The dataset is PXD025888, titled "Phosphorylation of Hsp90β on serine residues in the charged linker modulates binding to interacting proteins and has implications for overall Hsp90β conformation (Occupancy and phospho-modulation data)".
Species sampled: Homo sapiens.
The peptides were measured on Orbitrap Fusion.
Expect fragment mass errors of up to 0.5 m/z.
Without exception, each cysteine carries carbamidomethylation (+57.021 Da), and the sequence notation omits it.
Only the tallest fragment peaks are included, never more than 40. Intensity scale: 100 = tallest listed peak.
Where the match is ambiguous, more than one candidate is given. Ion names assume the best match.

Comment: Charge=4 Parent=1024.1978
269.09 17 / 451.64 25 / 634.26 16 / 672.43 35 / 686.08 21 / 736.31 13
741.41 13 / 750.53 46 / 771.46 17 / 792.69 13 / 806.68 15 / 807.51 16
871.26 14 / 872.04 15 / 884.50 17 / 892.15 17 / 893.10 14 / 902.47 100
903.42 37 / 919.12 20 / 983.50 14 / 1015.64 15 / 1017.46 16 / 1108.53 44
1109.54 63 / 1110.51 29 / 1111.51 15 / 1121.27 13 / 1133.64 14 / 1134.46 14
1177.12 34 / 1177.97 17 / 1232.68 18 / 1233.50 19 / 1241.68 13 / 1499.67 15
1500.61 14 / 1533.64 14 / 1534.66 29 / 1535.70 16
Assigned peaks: nothing assigned
Proposed peptide: no reliable match
Observed mass: 4092.762 Da